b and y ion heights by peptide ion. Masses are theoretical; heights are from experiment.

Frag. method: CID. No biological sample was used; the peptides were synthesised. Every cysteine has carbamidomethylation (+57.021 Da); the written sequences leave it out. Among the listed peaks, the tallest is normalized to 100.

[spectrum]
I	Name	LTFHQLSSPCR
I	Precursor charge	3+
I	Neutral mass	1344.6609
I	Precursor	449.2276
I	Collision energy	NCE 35
#mass;Abund;ion
175.119;2;y1
215.139;24;b2
216.605;18;y3++
260.121;8;y4++
303.637;3;y5++
314.166;3;b5++
335.150;5;y2
362.207;16;b3
370.708;24;b6++
414.224;36;b7++
424.208;3;y7++
432.202;54;y3
457.740;4;b8++
492.738;4;y8++
499.266;2;b4
519.234;41;y4
566.272;100;y9++
586.282;1;b10++
606.266;32;y5
616.796;29;y10++
627.325;3;b5
719.350;1;y6
740.409;6;b6
827.441;5;b7
847.409;2;y7
914.473;2;b8

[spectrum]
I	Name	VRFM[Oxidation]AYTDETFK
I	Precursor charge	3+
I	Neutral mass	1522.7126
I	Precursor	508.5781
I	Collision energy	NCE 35
#mass;Abund;ion
256.177;4;b2
275.644;12;b4++
311.163;19;b5++
370.677;12;y6++
392.694;92;b6++
395.229;4;y3
443.218;27;b7++
452.208;15;y7++
487.727;8;y8++
524.271;4;y4
550.281;8;b4
621.318;35;b5
634.779;12;y10++
639.298;27;y5
689.311;4;b11++
740.346;100;y6
784.381;8;b6
885.429;8;b7
903.409;8;y7

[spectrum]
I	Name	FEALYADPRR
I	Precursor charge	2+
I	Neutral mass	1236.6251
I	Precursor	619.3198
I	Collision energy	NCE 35
#mass;Abund;ion
175.119;3;y1
277.118;12;b2
348.155;17;b3
389.204;2;y6++
428.273;100;y3
445.746;3;y7++
461.239;10;b4
481.264;21;y8++
532.264;2;b9++
543.300;5;y4
545.786;4;y9++
624.303;7;b5
695.340;9;b6
777.400;7;y6
810.367;31;b7
890.484;7;y7
961.521;17;y8
1063.521;6;b9

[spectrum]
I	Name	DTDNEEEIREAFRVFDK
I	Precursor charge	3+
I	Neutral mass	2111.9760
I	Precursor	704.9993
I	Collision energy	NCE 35
#mass;Abund;ion
217.082;3;b2
262.140;1;y2
332.109;2;b3
409.208;1;y3
441.745;7;y7++
446.152;1;b4
508.277;2;y4
551.736;1;b9++
575.194;7;b5
584.317;7;y9++
616.257;2;b10++
640.859;24;y10++
664.378;7;y5
769.902;35;y12++
803.361;3;b13++
811.446;5;y6
833.280;2;b7
834.423;23;y13++
852.895;2;b14++
882.483;14;y7
891.444;47;y14++
926.429;14;b15++
946.364;1;b8
948.958;100;y15++
983.943;63;b16++
999.482;2;y16++
1011.526;2;y8
1231.507;2;b10

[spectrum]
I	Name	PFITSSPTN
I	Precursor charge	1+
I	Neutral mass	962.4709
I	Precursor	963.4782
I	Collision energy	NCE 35
#mass;Abund;ion
331.161;20;y3
358.213;10;b3
418.193;23;y4
459.260;18;b4
505.225;6;y5
546.292;11;b5
606.273;28;y6
633.324;100;b6
719.357;26;y7
730.377;11;b7
831.425;43;b8
866.425;3;y8

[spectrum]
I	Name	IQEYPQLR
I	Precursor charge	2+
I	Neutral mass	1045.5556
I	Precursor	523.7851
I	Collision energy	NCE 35
#mass;Abund;ion
242.150;29;b2
371.193;15;b3
467.243;11;y7++
513.314;30;y4
534.256;8;b4
676.378;26;y5
805.420;100;y6
872.451;2;b7
933.479;2;y7

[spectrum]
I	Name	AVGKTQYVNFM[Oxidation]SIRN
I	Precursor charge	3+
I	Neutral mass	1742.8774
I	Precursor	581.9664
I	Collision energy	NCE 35
#mass;Abund;ion
171.113;3;b2
289.162;16;y2
318.660;3;y5++
356.229;2;b4
374.703;8;b7++
392.195;17;y6++
402.246;8;y3
424.237;22;b8++
449.216;25;y7++
457.277;2;b5
481.259;17;b9++
489.278;35;y4
498.750;11;y8++
554.793;25;b10++
628.311;17;b11++
636.313;33;y5
644.311;2;y10++
671.827;6;b12++
694.835;2;y11++
728.369;13;b13++
748.399;27;b7
758.882;2;y12++
783.382;22;y6
787.393;100;y13++
806.419;70;b14++
836.927;2;y14++
847.467;20;b8
897.425;40;y7
961.510;11;b9
996.493;1;y8
1108.579;1;b10

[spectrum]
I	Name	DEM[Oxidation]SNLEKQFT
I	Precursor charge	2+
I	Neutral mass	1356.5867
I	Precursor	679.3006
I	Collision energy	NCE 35
#mass;Abund;ion
267.134;6;y2
392.112;2;b3
395.193;2;y3
479.144;1;b4
523.287;10;y4
546.237;25;b9++
557.266;3;y9++
593.187;4;b5
619.772;100;b10++
621.787;5;y10++
652.330;9;y5
706.271;7;b6
765.414;3;y6
835.314;10;b7
879.457;2;y7
963.409;7;b8
966.489;2;y8
1091.467;31;b9
1238.536;3;b10